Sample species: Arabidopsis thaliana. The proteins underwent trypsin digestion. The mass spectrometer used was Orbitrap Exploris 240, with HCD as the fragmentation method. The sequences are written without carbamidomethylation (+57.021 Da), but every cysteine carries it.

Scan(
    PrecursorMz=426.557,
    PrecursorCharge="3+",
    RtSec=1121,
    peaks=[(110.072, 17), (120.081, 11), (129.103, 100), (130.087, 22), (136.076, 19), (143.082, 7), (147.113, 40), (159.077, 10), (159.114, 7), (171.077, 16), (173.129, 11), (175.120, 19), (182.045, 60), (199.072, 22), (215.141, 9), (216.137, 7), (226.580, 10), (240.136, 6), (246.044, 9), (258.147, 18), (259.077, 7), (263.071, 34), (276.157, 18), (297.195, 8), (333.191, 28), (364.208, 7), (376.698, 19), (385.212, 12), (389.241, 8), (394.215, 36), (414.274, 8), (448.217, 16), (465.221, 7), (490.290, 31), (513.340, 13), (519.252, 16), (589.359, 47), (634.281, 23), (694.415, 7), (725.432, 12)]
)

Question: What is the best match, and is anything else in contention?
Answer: SKVVVMDADGTR, probability 99%

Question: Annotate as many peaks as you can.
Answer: 175.12 -> y1+; 333.19 -> y3+; 448.22 -> y4+; 519.25 -> y5+; 634.28 -> y6+; 216.14 -> b2+; 414.27 -> b4+; 513.34 -> b5+; 297.20 -> b3-H2O+

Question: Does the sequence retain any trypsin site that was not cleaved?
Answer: n = 1; after K2.

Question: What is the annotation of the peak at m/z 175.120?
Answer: The ion y1+ accounts for m/z 175.120: the last residue (R), charge 1+.

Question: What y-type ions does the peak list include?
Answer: y1, y3, y4, y5 and y6.

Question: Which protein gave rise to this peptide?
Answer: (thale cress) hypothetical protein (AT9943_LOCUS14067, A0A7G2ESL0), residues 448 to 459 (not unique: other genes encoding it, 5).